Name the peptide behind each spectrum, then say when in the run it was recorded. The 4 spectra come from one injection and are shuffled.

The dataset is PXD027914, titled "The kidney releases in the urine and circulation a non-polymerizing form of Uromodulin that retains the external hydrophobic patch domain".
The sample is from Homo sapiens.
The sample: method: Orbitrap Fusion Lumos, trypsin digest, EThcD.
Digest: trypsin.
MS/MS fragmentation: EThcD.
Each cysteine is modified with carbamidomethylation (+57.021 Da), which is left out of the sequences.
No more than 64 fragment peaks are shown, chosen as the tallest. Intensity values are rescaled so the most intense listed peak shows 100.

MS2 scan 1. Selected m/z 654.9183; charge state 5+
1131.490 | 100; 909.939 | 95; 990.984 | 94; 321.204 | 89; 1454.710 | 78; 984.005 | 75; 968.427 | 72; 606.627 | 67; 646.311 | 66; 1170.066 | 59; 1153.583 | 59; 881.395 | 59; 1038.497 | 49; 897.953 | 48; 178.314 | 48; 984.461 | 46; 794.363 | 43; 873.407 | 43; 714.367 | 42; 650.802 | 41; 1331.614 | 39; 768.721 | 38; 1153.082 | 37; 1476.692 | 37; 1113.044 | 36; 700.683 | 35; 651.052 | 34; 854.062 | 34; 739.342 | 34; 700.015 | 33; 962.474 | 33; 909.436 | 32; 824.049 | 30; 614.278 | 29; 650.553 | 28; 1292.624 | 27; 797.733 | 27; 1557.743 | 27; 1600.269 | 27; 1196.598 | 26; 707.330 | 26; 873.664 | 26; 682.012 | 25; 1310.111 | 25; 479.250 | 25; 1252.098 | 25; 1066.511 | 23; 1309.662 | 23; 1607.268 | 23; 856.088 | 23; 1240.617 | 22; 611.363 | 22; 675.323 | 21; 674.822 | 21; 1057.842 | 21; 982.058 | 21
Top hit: RFEPCSSSYLPLRPSEGFPNYCTPPRR, confident, 99%
Assignments: 321.20 -> c(2), 606.63 -> z(15) 3+, 611.36 -> z(5)+H, 614.28 -> b(10) 2+, 646.31 -> z(10) 2+, 674.82 -> z(11) 2+, 675.32 -> z(11) 2+ isotope, 682.01 -> y(17) 3+, 707.33 -> c(5), 714.37 -> z(18) 3+, 739.34 -> z(12) 2+, 768.72 -> z(19) 3+, 794.36 -> c(6), 797.73 -> z(20) 3+, 881.40 -> c(7), 897.95 -> c(15) 2+, 909.44 -> z(15) 2+, 962.47 -> c(16) 2+, 968.43 -> c(8), 984.46 -> z(25) 3+, 990.98 -> c(17) 2+, 1038.50 -> c(26) 3+, 1113.04 -> c(19) 2+, 1131.49 -> c(9), 1170.07 -> c(20) 2+, 1292.62 -> z(10)+H, 1331.61 -> c(22) 2+, 1454.71 -> c(12), 1557.74 -> y(26) 2+
Recorded at 82.6 min

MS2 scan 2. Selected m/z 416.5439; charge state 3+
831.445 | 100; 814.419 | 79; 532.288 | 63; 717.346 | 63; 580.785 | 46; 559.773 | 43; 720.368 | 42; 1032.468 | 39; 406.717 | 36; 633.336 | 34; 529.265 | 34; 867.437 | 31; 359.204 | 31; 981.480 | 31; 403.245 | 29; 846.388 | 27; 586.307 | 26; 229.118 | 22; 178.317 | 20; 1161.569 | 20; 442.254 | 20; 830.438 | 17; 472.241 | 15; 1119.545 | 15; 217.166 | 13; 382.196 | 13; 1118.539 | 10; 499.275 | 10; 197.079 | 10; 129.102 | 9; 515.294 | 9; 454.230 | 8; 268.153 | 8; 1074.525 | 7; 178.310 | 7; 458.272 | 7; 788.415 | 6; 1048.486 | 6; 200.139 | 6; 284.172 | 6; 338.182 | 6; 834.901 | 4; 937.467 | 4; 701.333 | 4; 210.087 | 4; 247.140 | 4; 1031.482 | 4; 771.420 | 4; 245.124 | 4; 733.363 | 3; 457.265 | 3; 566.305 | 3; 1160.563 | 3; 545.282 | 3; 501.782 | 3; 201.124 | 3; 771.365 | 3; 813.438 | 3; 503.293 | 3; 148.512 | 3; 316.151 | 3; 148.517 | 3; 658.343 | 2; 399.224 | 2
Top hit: AKWETSFNHK, confident, 99%
Assignments: 129.10 -> y(1)-H2O, 200.14 -> b(2), 217.17 -> c(2), 268.15 -> z(2), 284.17 -> y(2), 382.20 -> z(3), 403.25 -> c(3), 529.27 -> z(4), 532.29 -> c(4), 545.28 -> y(4), 559.77 -> c(9) 2+, 580.79 -> z(9) 2+, 633.34 -> c(5), 717.35 -> z(6), 720.37 -> c(6), 733.36 -> y(6), 846.39 -> z(7), 867.44 -> c(7), 981.48 -> c(8), 1032.47 -> z(8), 1048.49 -> y(8), 1118.54 -> c(9), 1160.56 -> z(9), 1161.57 -> z(9)+H
Recorded at 11.2 min

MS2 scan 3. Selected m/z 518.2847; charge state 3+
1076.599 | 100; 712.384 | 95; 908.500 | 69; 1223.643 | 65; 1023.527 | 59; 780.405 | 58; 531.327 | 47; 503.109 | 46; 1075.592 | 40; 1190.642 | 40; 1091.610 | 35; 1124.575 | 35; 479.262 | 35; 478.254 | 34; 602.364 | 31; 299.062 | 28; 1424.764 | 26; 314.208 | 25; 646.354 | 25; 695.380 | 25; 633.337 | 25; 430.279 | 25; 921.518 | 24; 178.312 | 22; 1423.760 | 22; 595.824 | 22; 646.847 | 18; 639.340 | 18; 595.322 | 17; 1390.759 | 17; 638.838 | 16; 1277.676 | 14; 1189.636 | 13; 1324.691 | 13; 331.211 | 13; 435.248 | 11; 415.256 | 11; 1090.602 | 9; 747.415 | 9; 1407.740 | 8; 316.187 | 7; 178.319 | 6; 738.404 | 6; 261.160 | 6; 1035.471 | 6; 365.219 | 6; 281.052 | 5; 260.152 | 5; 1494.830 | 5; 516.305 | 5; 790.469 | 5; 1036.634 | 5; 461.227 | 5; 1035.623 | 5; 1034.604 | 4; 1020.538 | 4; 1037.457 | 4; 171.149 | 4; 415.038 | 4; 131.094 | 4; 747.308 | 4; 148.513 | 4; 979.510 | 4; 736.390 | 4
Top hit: FISNGPFKDTVTVK, confident, 99%
Assignments: 131.09 -> z(1), 261.16 -> b(2), 331.21 -> z(3), 365.22 -> c(3), 430.28 -> z(4), 478.25 -> c(4)-H, 479.26 -> c(4), 531.33 -> z(5), 595.32 -> z(11) 2+, 595.82 -> z(11) 2+ isotope, 633.34 -> c(6), 638.84 -> z(12) 2+, 639.34 -> z(12) 2+ isotope, 646.35 -> z(6), 646.85 -> y(12) 2+, 695.38 -> z(13) 2+, 712.38 -> c(13) 2+, 780.41 -> c(7), 790.47 -> y(7), 908.50 -> c(8), 921.52 -> z(8), 1023.53 -> c(9), 1075.59 -> z(10), 1076.60 -> z(10)+H, 1091.61 -> y(10), 1124.58 -> c(10), 1189.64 -> z(11), 1190.64 -> z(11)+H, 1223.64 -> c(11), 1277.68 -> z(12)+H, 1324.69 -> c(12), 1390.76 -> z(13)+H, 1423.76 -> c(13), 1424.76 -> c(13) isotope
Recorded at 55.1 min

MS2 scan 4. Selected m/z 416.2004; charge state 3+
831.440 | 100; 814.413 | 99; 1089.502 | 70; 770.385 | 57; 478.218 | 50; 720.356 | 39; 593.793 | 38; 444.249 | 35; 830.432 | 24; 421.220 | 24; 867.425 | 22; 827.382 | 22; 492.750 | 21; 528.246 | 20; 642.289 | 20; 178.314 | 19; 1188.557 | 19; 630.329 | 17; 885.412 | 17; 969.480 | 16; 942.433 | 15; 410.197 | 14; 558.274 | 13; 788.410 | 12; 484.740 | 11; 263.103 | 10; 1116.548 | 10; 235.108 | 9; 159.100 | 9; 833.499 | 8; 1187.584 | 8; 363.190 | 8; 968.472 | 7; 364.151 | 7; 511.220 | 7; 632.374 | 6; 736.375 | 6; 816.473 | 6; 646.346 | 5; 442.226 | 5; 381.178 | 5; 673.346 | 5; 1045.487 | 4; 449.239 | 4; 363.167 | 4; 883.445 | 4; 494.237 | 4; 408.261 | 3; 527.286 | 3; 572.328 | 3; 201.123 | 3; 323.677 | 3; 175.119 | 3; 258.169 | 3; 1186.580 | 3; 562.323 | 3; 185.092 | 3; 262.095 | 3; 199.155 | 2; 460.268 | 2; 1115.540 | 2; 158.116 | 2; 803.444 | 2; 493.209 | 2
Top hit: DFTFNKDGFR, confident, 99%
Assignments: 159.10 -> z(1), 175.12 -> y(1), 235.11 -> a(2), 263.10 -> b(2), 363.17 -> internal TFN, 363.19 -> z(3), 364.15 -> b(3), 381.18 -> c(3), 410.20 -> precursor-H2O 3+, 442.23 -> y(7) 2+, 478.22 -> z(4), 484.74 -> z(8) 2+, 492.75 -> y(8) 2+, 493.21 -> b(4)-H2O, 494.24 -> y(4), 511.22 -> b(4), 528.25 -> c(4), 558.27 -> z(9) 2+, 642.29 -> c(5), 720.36 -> z(6), 736.38 -> y(6), 770.39 -> c(6), 867.43 -> z(7), 883.45 -> y(7), 885.41 -> c(7), 942.43 -> c(8), 968.47 -> z(8), 969.48 -> z(8)+H, 1089.50 -> c(9), 1115.54 -> z(9), 1116.55 -> z(9)+H
Recorded at 54.3 min